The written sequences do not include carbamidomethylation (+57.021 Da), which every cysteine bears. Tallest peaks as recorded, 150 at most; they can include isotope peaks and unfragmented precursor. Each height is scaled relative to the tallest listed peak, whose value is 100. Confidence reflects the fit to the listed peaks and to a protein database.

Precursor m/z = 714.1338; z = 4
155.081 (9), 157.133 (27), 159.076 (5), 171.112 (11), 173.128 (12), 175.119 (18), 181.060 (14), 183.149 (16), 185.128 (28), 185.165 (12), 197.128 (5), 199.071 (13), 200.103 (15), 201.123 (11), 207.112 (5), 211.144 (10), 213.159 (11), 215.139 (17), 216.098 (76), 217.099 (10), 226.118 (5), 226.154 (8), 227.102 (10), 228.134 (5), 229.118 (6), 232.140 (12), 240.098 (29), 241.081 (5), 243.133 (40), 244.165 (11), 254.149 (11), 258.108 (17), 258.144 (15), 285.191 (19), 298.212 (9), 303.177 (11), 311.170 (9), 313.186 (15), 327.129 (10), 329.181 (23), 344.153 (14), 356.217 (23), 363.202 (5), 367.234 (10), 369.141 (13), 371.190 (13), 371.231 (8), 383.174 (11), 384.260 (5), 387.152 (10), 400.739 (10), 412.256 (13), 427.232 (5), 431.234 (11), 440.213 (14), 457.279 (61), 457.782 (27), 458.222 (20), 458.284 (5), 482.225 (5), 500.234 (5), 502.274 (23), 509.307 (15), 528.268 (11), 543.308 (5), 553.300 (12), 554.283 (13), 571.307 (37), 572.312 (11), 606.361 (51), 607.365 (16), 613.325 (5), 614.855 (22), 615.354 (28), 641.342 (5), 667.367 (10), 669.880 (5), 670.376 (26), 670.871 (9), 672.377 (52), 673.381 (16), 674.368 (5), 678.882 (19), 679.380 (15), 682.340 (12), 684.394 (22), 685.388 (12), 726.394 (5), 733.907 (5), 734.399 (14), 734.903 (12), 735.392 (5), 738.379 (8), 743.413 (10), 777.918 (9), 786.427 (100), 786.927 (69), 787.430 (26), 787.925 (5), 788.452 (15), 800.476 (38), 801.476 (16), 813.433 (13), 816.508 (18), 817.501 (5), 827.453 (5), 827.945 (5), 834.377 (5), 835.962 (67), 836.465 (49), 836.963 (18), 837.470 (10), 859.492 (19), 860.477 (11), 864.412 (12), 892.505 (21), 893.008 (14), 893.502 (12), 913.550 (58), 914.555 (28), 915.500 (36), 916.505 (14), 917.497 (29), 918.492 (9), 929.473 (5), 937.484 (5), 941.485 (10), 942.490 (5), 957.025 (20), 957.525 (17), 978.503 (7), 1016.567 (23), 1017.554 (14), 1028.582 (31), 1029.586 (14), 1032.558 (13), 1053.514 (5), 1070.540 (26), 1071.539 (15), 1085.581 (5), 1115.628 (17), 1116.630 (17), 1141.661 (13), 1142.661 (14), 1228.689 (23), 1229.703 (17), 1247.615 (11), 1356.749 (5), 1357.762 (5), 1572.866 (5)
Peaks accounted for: 175.119 (y1), 232.140 (y2), 303.177 (y3), 431.234 (y4), 502.274 (y5), 615.354 (y6), 672.377 (y7), 800.476 (y8), 400.739 (y8 2+), 915.500 (y9), 1028.582 (y10), 1141.661 (y11), 1228.689 (y12), 614.855 (y12 2+), 1356.749 (y13), 678.882 (y13 2+), 786.427 (y15 2+), 835.962 (y16 2+), 892.505 (y17 2+), 957.025 (y18 2+), 1085.581 (y20 2+), 216.098 (b2), 329.181 (b3), 458.222 (b4), 571.307 (b5), 684.394 (b6), 813.433 (b7), 941.485 (b8), 1070.540 (b9), 669.880 (y13-H2O 2+), 670.376 (y13-NH3 2+), 733.907 (y14-H2O 2+), 734.399 (y14-NH3 2+), 777.918 (y15-NH3 2+), 827.453 (y16-NH3 2+), 199.071 (b2-NH3), 311.170 (b3-H2O), 440.213 (b4-H2O), 553.300 (b5-H2O), 554.283 (b5-NH3), 667.367 (b6-NH3), 1053.514 (b9-NH3), 157.133 (int(LA-CO)), 171.112 (int(GL)), 173.128 (int(SL-CO)), 185.128 (int(LA)), 185.165 (int(LV-CO)), 200.103 (int(AQ)), 201.123 (int(SL)), 213.159 (int(LV)), 215.139 (int(LE-CO)), 229.118 (int(LD)), 240.098 (int(EQ-H2O)), 243.133 (int(LE)), 258.108 (int(EQ)), 313.186 (int(LAQ)), 344.153 (int(SQQ)), 356.217 (int(LEL)), 369.141 (int(EQE-H2O)), 371.190 (int(QLE)), 387.152 (int(EQE)), 500.234 (int(IEQE)), 217.099 (b2 M+1), 572.312 (b5 M+1), 673.381 (y7 M+1), 679.380 (y13 2+ M+1), 734.903 (y14-NH3 2+ M+1), 786.927 (y15 2+ M+1), 787.430 (y15 2+ M+2), 787.925 (y15 2+ M+3), 801.476 (y8 M+1), 836.465 (y16 2+ M+1), 836.963 (y16 2+ M+2), 837.470 (y16 2+ M+3), 893.008 (y17 2+ M+1), 916.505 (y9 M+1), 942.490 (b8 M+1), 957.525 (y18 2+ M+1), 1029.586 (y10 M+1), 1071.539 (b9 M+1), 1142.661 (y11 M+1), 1357.762 (y13 M+1)
Shortlist:
1. SQLELIEQELVSQQSLLDKGLAQAGR, 0.90
Mods: none; Theoretical neutral mass: 2852.5244 Da; Mass error: -6.4 ppm; Share of listed intensity explained: 65%; Cleavages seen: 23 of 25; Source protein: Membrane fusion protein (MFP) family protein (SPO3729, Q5LM35); Measured neutral mass: 2852.506 Da; Stretches of unproven order: S1-Q2, S12-Q13

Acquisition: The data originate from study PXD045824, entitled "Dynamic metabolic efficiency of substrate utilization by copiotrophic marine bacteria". Species in the dataset: Alteromonas macleodii and Ruegeria pomeroyi DSS-3. Experimental condition: strain: DSS-3; material: cells; medium: glucose + acetate. Proteolytic enzyme: trypsin. The instrument in this experiment was Orbitrap Fusion.